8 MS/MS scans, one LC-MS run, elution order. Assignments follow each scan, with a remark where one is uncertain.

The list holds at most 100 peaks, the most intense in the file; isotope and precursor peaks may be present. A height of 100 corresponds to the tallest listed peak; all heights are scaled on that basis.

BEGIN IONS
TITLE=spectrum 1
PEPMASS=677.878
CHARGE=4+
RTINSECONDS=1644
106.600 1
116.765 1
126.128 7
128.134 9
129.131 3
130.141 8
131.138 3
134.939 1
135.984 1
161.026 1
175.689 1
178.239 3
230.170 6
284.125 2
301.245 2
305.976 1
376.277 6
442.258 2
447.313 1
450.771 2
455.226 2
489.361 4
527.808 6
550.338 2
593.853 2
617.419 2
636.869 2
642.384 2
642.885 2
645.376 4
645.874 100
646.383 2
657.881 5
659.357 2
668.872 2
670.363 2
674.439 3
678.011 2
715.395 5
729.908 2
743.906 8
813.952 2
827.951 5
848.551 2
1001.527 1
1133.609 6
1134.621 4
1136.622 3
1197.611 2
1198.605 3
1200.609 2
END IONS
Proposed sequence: [TMT6plex]-K[TMT6plex]QQQQSQN[Deamidated]GPAPGPEGQLK[TMT6plex]
Probability correct: 99%
Also possible: n/a
Formula: C108[13C]12H197N30[15N]3O37
Intensity explained: 36%
Bond coverage: 11 of 18
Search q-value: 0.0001
Marked peaks: tag reporter = 126.13; tag reporter = 128.13; tag reporter = 129.13; tag reporter = 130.14; tag reporter = 131.14; intact tag = 230.17; internal-GPE = 284.13; y1 = 376.28; y6-NH3²⁺ = 442.26; y6²⁺ = 450.77; y2 = 489.36; y8²⁺ = 527.81; b5²⁺ = 550.34; b6²⁺ = 593.85; y3 = 617.42; b7²⁺ = 657.88; y4 = 674.44; b8²⁺ = 715.40; b9²⁺ = 743.91; b11²⁺ = 827.95

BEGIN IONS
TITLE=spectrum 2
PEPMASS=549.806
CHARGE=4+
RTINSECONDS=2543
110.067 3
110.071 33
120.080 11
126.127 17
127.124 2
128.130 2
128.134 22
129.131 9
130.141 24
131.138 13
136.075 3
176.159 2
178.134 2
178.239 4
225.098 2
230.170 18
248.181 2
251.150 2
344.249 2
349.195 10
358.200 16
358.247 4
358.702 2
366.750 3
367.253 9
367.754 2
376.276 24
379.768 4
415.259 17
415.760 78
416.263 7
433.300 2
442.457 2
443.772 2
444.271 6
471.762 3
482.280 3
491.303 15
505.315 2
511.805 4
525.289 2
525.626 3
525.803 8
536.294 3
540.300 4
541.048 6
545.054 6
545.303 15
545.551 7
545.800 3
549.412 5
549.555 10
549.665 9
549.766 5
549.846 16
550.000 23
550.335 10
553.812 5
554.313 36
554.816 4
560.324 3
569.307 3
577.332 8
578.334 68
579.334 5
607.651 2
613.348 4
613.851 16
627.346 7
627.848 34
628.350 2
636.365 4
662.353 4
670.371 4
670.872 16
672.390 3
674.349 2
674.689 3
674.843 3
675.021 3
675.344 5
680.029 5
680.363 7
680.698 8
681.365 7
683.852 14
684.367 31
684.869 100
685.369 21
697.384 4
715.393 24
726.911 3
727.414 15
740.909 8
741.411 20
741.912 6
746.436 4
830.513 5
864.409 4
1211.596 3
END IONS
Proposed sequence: [TMT6plex]-K[TMT6plex]GAN[Deamidated]GYGFNLHSDK[TMT6plex]
Probability correct: 99%
Also possible: n/a
Formula: C90[13C]12H157N22[15N]3O28
Intensity explained: 69%
Bond coverage: 11 of 13
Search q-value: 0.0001
Marked peaks: Imm-H = 110.07; Imm-F = 120.08; tag reporter = 126.13; tag reporter = 127.12; tag reporter = 128.13; tag reporter = 128.13; tag reporter = 129.13; tag reporter = 130.14; tag reporter = 131.14; Imm-Y = 136.08; internal-HS = 225.10; intact tag = 230.17; internal-LH = 251.15; y4-H2O²⁺ = 349.20; y4²⁺ = 358.20; b3²⁺ = 358.25; y4²⁺+i = 358.70; y1 = 376.28; b4²⁺ = 415.76; b4²⁺+i = 416.26; b5²⁺ = 444.27; y6²⁺ = 471.76; y2 = 491.30; b6²⁺ = 525.80; y7-H2O²⁺ = 536.29; b11³⁺ = 540.30; y7²⁺ = 545.30; prec-NH3⁴⁺ = 545.55; prec-NH3⁴⁺+i = 545.80; b7²⁺ = 554.31; b7²⁺+i = 554.82; y3-H2O = 560.32; b12³⁺ = 569.31; y3 = 578.33; y3+i = 579.33; b13³⁺ = 607.65; b8²⁺ = 627.85; b8²⁺+i = 628.35; y10-H2O²⁺ = 674.84; y10-NH3²⁺ = 675.34; y10²⁺ = 683.85; b9²⁺ = 684.87; b9²⁺+i = 685.37; y4-H2O = 697.38; y4 = 715.39; b10²⁺ = 741.41; b10²⁺+i = 741.91; b4 = 830.51

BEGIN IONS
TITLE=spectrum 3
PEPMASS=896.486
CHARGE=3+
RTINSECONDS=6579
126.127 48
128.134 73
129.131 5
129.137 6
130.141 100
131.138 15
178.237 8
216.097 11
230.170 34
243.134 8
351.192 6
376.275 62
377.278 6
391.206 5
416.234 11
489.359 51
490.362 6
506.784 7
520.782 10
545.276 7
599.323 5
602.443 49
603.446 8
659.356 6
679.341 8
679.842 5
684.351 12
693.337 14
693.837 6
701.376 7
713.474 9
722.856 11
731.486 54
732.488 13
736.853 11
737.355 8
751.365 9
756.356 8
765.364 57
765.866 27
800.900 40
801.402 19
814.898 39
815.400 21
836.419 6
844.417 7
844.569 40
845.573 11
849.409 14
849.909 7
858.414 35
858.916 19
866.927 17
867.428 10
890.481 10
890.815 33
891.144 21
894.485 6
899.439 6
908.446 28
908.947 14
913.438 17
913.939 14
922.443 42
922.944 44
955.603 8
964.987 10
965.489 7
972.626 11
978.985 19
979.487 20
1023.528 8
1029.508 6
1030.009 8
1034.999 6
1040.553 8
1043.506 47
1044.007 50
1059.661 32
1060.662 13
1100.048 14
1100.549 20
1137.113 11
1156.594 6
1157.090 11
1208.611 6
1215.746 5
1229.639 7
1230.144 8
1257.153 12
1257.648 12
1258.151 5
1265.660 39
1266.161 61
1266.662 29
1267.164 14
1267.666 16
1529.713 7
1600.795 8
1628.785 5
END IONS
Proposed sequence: [TMT6plex]-GEERPLEGGAC[Carbamidomethyl]SGVSQLELLK[TMT6plex]
Probability correct: 99%
Also possible: n/a
Formula: C109[13C]8H197N29[15N]2O38S
Intensity explained: 76%
Bond coverage: 14 of 20
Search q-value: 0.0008
Cleavage: one end was not made by the enzyme
Marked peaks: tag reporter = 126.13; tag reporter = 128.13; tag reporter = 129.13; tag reporter = 129.14; tag reporter = 130.14; tag reporter = 131.14; internal-SQ = 216.10; intact tag = 230.17; internal-LE = 243.13; b4²⁺ = 351.19; y1 = 376.28; y1+i = 377.28; b5-NH3²⁺ = 391.21; b2 = 416.23; y2 = 489.36; y2+i = 490.36; b7²⁺ = 520.78; b3 = 545.28; y3 = 602.44; y3+i = 603.45; b4-NH3 = 684.35; b11²⁺ = 693.34; b11²⁺+i = 693.84; b4 = 701.38; y4-H2O = 713.47; y4 = 731.49; y4+i = 732.49; b12²⁺ = 736.85; b12²⁺+i = 737.36; b13-H2O²⁺ = 756.36; b13²⁺ = 765.36; b13²⁺+i = 765.87; b14²⁺ = 814.90; b14²⁺+i = 815.40; y5 = 844.57; y5+i = 845.57; b15-H2O²⁺ = 849.41; b15-H2O²⁺+i = 849.91; b15²⁺ = 858.41; b15²⁺+i = 858.92; prec-H2O³⁺ = 890.48; prec-NH3³⁺ = 890.82; prec-NH3³⁺+i = 891.14; b6-NH3 = 894.49; b16-H2O²⁺ = 913.44; b16-H2O²⁺+i = 913.94; b16²⁺ = 922.44; b16²⁺+i = 922.94; y6-NH3 = 955.60; y6 = 972.63; b17²⁺ = 978.99; b17²⁺+i = 979.49; b7-NH3 = 1023.53; b18-NH3²⁺ = 1035.00; b7 = 1040.55; b18²⁺ = 1043.51; b18²⁺+i = 1044.01; y7 = 1059.66; y7+i = 1060.66; b19²⁺ = 1100.05; b19²⁺+i = 1100.55; b20²⁺ = 1156.59; b20²⁺+i = 1157.09; b10-NH3 = 1208.61; y9 = 1215.75; b13 = 1529.71; a14 = 1600.80; b14 = 1628.79

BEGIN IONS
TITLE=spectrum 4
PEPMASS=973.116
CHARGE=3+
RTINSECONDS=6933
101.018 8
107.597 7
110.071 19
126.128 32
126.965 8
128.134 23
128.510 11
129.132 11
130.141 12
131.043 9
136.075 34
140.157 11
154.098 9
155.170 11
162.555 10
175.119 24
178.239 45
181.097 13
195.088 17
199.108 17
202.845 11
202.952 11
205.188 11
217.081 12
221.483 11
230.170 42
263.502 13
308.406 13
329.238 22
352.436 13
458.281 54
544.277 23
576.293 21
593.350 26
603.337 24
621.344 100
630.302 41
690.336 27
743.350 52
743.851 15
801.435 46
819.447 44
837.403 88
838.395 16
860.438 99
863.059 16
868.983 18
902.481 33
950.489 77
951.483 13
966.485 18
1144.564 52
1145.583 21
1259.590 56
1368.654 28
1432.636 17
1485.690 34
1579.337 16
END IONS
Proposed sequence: [TMT6plex]-VEYPTM[Oxidation]YSTDPEN[Deamidated]GHLFNC[Carbamidomethyl]IQR
Probability correct: 40%
Also possible: n/a
Marked peaks: Imm-H = 110.07; tag reporter = 126.13; tag reporter = 128.13; tag reporter = 129.13; tag reporter = 130.14; Imm-Y = 136.08; y1 = 175.12; internal-PT-H2O = 181.10; internal-GH = 195.09; internal-PT = 199.11; internal-TD = 217.08; intact tag = 230.17; b1 = 329.24; b2 = 458.28; y8²⁺ = 544.28; y4 = 576.29; a3 = 593.35; b3-H2O = 603.34; b3 = 621.34; y10²⁺ = 630.30; y5 = 690.34; y12²⁺ = 743.35; y12²⁺+i = 743.85; b5-H2O = 801.44; b5 = 819.45; y6 = 837.40; b6-CH4SO = 902.48; y7 = 950.49; b6 = 966.49; y9 = 1144.56; y10 = 1259.59; b10-CH4SO = 1368.65; b10 = 1432.64; y12 = 1485.69

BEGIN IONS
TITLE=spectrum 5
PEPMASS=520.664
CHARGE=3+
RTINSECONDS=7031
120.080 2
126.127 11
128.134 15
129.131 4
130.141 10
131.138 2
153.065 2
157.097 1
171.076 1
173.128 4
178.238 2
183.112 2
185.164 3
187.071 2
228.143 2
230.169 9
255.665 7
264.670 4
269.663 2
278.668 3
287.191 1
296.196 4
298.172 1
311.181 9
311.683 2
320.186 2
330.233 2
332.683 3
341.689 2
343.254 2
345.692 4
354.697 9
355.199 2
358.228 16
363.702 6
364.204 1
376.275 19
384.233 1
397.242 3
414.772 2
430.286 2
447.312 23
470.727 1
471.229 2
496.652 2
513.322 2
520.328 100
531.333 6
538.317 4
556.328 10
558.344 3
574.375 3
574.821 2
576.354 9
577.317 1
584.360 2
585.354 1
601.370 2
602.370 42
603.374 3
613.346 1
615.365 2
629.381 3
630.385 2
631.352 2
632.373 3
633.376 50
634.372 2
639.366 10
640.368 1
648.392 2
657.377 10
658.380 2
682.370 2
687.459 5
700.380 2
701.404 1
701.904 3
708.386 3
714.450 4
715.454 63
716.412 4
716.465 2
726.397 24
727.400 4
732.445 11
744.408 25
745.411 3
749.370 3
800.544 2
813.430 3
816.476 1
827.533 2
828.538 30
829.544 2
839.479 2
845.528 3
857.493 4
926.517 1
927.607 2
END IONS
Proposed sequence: [TMT6plex]-LSTAILVGEAK[TMT6plex]
Probability correct: 99%
Also possible: n/a
Formula: C65[13C]8H128N14[15N]2O20
Intensity explained: 49%
Bond coverage: 10 of 10
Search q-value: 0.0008
Cleavage: one end was not made by the enzyme
Marked peaks: tag reporter = 126.13; tag reporter = 128.13; tag reporter = 129.13; tag reporter = 130.14; tag reporter = 131.14; internal-VG = 157.10; internal-GE = 187.07; intact tag = 230.17; b1 = 343.25; y1 = 376.28; b2 = 430.29; y2 = 447.31; b3-H2O = 513.32; b3 = 531.33; y3-H2O = 558.34; a4 = 574.38; y3 = 576.35; b4-H2O = 584.36; b4 = 602.37; b4+i = 603.37; y4-H2O = 615.37; y4 = 633.38; a5 = 687.46; b5 = 715.45; y5 = 732.45; a6 = 800.54; b6 = 828.54; b6+i = 829.54; y6 = 845.53; b7 = 927.61

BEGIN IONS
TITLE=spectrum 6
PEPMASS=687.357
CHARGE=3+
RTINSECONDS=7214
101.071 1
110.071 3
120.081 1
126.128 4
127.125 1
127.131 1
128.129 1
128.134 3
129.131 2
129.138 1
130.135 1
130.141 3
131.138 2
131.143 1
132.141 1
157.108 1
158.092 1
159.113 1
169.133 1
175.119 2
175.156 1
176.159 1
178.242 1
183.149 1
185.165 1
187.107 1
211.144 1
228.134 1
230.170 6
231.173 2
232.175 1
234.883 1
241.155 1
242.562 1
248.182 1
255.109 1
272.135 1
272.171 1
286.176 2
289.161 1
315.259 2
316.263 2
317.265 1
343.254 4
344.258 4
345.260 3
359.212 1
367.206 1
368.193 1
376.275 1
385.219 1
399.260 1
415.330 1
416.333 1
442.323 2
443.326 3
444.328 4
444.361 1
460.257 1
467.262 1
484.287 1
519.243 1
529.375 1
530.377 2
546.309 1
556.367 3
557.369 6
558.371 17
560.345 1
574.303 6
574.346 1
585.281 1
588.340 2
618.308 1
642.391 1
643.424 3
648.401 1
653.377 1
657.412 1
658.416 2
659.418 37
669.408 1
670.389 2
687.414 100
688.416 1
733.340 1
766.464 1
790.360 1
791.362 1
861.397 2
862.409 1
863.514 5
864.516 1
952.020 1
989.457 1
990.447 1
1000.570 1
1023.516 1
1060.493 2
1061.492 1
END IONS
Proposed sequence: [TMT6plex]-C[Carbamidomethyl]EVN[Deamidated]GAQAHPLFAFLR
Probability correct: 85%
Also possible: n/a
Formula: C90[13C]4H143N24[15N]O25S
Intensity explained: 18%
Bond coverage: 11 of 15
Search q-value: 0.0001
Marked peaks: Imm-Q = 101.07; Imm-H = 110.07; Imm-F = 120.08; tag reporter = 126.13; tag reporter = 127.13; tag reporter = 127.13; tag reporter = 128.13; tag reporter = 128.13; tag reporter = 129.13; tag reporter = 129.14; tag reporter = 130.14; tag reporter = 130.14; tag reporter = 131.14; tag reporter = 131.14; tag reporter+i = 132.14; y1-H2O = 157.11; y1-NH3 = 158.09; y1 = 175.12; intact tag = 230.17; intact tag+i = 231.17; intact tag+2i = 232.18; b2 = 519.24; b3 = 618.31; y5 = 653.38; b4 = 733.34; y6 = 766.46; b5 = 790.36; b5+i = 791.36; b6 = 861.40; y7 = 863.51; y7+i = 864.52; b7 = 989.46; y8 = 1000.57; b8 = 1060.49; b8+i = 1061.49

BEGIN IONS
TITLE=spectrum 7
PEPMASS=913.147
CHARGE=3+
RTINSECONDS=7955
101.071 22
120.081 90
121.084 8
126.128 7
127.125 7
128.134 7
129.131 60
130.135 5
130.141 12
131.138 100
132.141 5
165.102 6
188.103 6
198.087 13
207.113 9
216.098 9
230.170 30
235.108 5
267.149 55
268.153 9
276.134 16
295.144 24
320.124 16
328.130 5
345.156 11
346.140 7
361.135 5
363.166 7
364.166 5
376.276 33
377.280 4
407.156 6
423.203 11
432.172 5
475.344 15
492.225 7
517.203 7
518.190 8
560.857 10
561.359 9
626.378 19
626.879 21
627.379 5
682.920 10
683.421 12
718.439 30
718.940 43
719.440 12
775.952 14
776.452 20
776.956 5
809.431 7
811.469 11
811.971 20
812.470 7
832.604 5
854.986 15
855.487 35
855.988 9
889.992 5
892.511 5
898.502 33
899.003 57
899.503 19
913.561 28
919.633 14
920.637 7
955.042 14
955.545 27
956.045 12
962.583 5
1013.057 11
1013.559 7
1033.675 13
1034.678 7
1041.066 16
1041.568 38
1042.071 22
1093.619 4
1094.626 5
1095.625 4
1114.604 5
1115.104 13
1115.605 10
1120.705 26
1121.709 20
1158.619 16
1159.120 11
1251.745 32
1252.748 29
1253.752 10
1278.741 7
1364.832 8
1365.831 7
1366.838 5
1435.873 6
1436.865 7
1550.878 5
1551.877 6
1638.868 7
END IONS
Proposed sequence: FFQSFGDLSSADAIMSNSK[TMT6plex]VK[TMT6plex]
Probability correct: 99%
Also possible: n/a
Formula: C117[13C]8H195N27[15N]2O37S
Intensity explained: 86%
Bond coverage: 18 of 20
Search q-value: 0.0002
Marked peaks: Imm-Q = 101.07; Imm-F = 120.08; Imm-F+i = 121.08; tag reporter = 126.13; tag reporter = 127.13; tag reporter = 128.13; tag reporter = 129.13; tag reporter = 130.14; tag reporter = 130.14; tag reporter = 131.14; tag reporter+i = 132.14; internal-QS-CO = 188.10; internal-QS-H2O = 198.09; internal-SF-CO = 207.11; internal-QS = 216.10; intact tag = 230.17; internal-SF = 235.11; a2 = 267.15; a2+i = 268.15; internal-FQ = 276.13; b2 = 295.14; internal-FGD = 320.12; internal-FQS-H2O = 345.16; internal-SSAD = 361.14; internal-FQS = 363.17; y1 = 376.28; y1+i = 377.28; internal-SFGD = 407.16; b3 = 423.20; y2 = 475.34; b4-H2O = 492.23; y6²⁺ = 560.86; y6²⁺+i = 561.36; y7²⁺ = 626.38; y7²⁺+i = 626.88; y7²⁺+2i = 627.38; y8²⁺ = 682.92; y8²⁺+i = 683.42; y9²⁺ = 718.44; y9²⁺+i = 718.94; y9²⁺+2i = 719.44; y10²⁺ = 775.95; y10²⁺+i = 776.45; y10²⁺+2i = 776.96; y11²⁺ = 811.47; y11²⁺+i = 811.97; y11²⁺+2i = 812.47; y3 = 832.60; y12²⁺ = 854.99; y13-NH3²⁺ = 889.99; y13²⁺ = 898.50; y13²⁺+i = 899.00; y13²⁺+2i = 899.50; y4 = 919.63; y4+i = 920.64; y14²⁺ = 955.04; y14²⁺+i = 955.55; y14²⁺+2i = 956.05; y5 = 1033.68; y5+i = 1034.68; y16²⁺ = 1041.07; y16²⁺+i = 1041.57; y16²⁺+2i = 1042.07; y17²⁺ = 1114.60; y17²⁺+i = 1115.10; y17²⁺+2i = 1115.61; y6 = 1120.71; y6+i = 1121.71; y7 = 1251.75; y7+i = 1252.75; y7+2i = 1253.75; y8 = 1364.83; y8+i = 1365.83; y8+2i = 1366.84; y9 = 1435.87; y9+i = 1436.87

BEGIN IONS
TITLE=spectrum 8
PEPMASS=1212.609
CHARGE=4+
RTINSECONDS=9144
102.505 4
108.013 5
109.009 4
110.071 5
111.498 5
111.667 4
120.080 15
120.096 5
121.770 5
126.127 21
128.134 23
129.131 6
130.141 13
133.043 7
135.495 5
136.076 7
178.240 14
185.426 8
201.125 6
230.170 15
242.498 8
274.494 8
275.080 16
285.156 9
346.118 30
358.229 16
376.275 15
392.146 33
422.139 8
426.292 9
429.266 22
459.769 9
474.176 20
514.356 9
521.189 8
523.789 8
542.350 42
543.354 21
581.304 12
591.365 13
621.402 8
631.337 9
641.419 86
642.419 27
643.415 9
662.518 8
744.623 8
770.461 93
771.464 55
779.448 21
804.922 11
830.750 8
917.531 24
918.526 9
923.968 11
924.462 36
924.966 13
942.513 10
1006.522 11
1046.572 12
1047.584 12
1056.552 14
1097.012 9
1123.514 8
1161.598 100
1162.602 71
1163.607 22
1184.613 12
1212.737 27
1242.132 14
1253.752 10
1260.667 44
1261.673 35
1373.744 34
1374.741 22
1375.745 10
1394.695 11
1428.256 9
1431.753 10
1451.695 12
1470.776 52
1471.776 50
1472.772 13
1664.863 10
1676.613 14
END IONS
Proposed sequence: [TMT6plex]-QALVEFEDVLGAC[Carbamidomethyl]NAVNYAADN[Deamidated]QIYIAGHPAFVNYSTSQK[TMT6plex]
Probability correct: 50%
Also possible: [TMT6plex]-QALVEFEDVLGAC[Carbamidomethyl]NAVNYAADNQIYIAGHPAFVNYSTSQK[TMT6plex] with an M+1 precursor [30%]; [TMT6plex]-QALVEFEDVLGAC[Carbamidomethyl]NAVNYAADNQ[Deamidated]IYIAGHPAFVNYSTSQK[TMT6plex] [5%]
Marked peaks, taking the likeliest candidate: Imm-H = 110.07; Imm-F = 120.08; tag reporter = 126.13; tag reporter = 128.13; tag reporter = 129.13; tag reporter = 130.14; Imm-C(cam) = 133.04; Imm-Y = 136.08; intact tag = 230.17; internal-C[Carbamidomethyl]N = 275.08; internal-NAV = 285.16; internal-AC[Carbamidomethyl]N = 346.12; b1 = 358.23; y1 = 376.28; internal-FED = 392.15; b2 = 429.27; a3 = 514.36; internal-EFED = 521.19; b3 = 542.35; b3+i = 543.35; y3 = 591.37; b4 = 641.42; b4+i = 642.42; b5 = 770.46; b5+i = 771.46; y5 = 779.45; b6 = 917.53; y6 = 942.51; y16²⁺ = 1006.52; b7 = 1046.57; b7+i = 1047.58; y7 = 1056.55; b8 = 1161.60; b8+i = 1162.60; b8+2i = 1163.61; y19²⁺ = 1184.61; y20²⁺ = 1242.13; b9 = 1260.67; b9+i = 1261.67; b10 = 1373.74; b10+i = 1374.74; b10+2i = 1375.75; y23²⁺ = 1394.70; y11 = 1470.78; y11+i = 1471.78; y11+2i = 1472.77; y13 = 1664.86

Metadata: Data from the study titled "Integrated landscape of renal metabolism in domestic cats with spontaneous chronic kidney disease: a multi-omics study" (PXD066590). The origin of the sample is Felis catus. Sample conditions: material: kidney medulla. The protease used was trypsin. Mass spectrometer used: Orbitrap Fusion Lumos.